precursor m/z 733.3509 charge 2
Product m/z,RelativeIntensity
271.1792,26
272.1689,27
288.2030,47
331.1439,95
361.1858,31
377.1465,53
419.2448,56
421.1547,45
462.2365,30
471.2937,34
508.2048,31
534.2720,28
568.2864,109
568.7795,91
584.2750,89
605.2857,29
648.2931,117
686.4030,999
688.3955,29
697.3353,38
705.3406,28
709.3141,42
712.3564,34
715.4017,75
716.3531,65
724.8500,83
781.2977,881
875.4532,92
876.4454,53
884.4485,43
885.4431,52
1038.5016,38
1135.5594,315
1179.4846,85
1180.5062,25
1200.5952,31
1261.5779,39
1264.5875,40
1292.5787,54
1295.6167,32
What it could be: {"VAC(+57.02)PYC(+57.02)GALLDAR": "confident, 99%"}
PTMs: carbamidomethylation on C3 and carbamidomethylation on C6 | Molecular formula: C62H100N18O19S2 | Calculated mass: 1464.6854 Da | Precursor mass error: +1.3 ppm | Intensity explained: 24% | Backbone bonds with an ion: 6 of 12 | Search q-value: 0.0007 | Protein match: DUF4178 domain-containing protein (MXAN_1181, Q1DD33) | Position in protein: 238-250 | Protein's organism: Myxococcus xanthus | Stretches of unproven order: V1-A2, G7-L10, D11-R13
Peak annotations:
mz,ion
361.1858,y(3)
715.4017,y(7)
875.4532,y(8)
1038.5016,y(9)
1135.5594,y(10)
568.2864,y(10)(2+)
648.2931,y(11)(2+)
331.1439,b(3)
724.8500,precursor-17(2+)
421.1547,internal-C(+57.02)PY

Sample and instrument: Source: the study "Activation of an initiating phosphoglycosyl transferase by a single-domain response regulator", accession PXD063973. Species: Myxococcus xanthus DK 1622. Experimental condition: strain: DK1622 background; material: cells. Protease: trypsin. Mass spectrometer: Orbitrap Exploris 480. Fragmentation method: HCD.